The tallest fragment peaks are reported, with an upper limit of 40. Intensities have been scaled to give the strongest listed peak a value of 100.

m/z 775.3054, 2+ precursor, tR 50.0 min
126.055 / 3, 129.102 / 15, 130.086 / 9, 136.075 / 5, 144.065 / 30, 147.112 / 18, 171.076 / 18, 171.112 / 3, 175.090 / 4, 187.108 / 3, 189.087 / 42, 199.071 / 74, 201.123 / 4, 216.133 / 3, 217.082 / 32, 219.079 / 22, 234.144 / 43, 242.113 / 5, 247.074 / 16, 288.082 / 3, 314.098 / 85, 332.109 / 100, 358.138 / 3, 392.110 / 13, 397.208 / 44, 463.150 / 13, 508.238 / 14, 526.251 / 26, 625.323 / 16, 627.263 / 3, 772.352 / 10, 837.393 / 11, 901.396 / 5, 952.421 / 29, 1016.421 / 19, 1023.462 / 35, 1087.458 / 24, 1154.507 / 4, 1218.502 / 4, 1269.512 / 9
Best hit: DTDMAEEM[Oxidation]VN[Deamidated]YSK (95%)
Theoretical neutral mass: 1548.5960 Da
Backbone bonds with an ion: 7 of 12
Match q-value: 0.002
Explained peaks: y1 147.112, y2 234.144, y3 397.208, y8 1016.421, y9 1087.458, y10 1218.502, b2 217.082, b3 332.109, b4 463.150, y1-H2O 129.102, y1-NH3 130.086, y2-H2O 216.133, y8-CH4SO 952.421, y9-CH4SO 1023.462, y10-CH4SO 1154.507, b2-H2O 199.071, b3-H2O 314.098, a2 189.087, int(DM-CO) 219.079, int(DM) 247.074, imm(Y) 136.075

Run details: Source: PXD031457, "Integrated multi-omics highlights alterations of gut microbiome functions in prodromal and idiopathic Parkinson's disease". Multi-omics study (metagenomics, metatranscriptomics, metabolomics and metaproteomics) of fecal microbiomes from people with Parkinson's disease, people with idiopathic REM sleep behaviour disorder (a prodrome of Parkinson's disease) and healthy controls. These runs are label-free metaproteomics of stool samples, aimed at functional differences of the gut microbiome between the groups. Sample conditions: organism: human gut metagenome; material: feces; clinical group: idiopathic REM sleep behaviour disorder. Proteolysis: trypsin. Analysis was carried out on Q Exactive HF.